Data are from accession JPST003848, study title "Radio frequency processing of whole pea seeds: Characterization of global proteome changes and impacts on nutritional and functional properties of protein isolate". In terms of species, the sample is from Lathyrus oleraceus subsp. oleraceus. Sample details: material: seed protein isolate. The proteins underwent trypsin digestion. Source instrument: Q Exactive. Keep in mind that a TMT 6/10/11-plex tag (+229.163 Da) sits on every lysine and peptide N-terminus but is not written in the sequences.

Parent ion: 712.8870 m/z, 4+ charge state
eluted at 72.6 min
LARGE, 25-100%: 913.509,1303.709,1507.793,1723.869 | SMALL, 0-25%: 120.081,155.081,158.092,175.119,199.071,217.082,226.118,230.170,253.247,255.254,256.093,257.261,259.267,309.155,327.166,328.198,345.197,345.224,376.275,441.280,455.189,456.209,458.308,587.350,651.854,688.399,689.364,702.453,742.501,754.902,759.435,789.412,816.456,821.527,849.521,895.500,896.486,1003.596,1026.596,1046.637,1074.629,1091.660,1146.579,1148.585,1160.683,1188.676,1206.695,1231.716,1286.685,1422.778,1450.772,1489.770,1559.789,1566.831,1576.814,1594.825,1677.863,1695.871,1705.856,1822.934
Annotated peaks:
175.119  y1
345.224  y3
458.308  y4
587.350  y5
688.399  y6
759.435  y7
816.456  y8
913.509  y9
1026.596  y10
345.197  b1
702.453  b2
849.521  b3
1003.596  b5
1074.629  b6
1188.676  b7
1303.709  b8
1450.772  b9
1507.793  b10
1594.825  b11
1723.869  b12
1822.934  b13
158.092  y1-NH3
328.198  y3-NH3
441.280  y4-NH3
895.500  y9-H2O
896.486  y9-NH3
1286.685  b8-NH3
1489.770  b10-H2O
1576.814  b11-H2O
1705.856  b12-H2O
821.527  a3
1046.637  a6
1160.683  a7
1422.778  a9
1566.831  a11
1695.871  a12
155.081  internal PG
199.071  internal SE-H2O
217.082  internal SE
226.118  internal PGA
327.166  internal PGAT
455.189  internal PGAND
456.209  internal PGATE
120.081  imm. F
230.170  tag ion
Putative IDs:
1. DKFPGANDFGSEVIPGATELGLR - confident
Modified residues: only the fixed ones
Monoisotopic mass: 2847.5173 Da
Cleavages seen: 20 of 22
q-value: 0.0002
Neutral mass: 2847.519 Da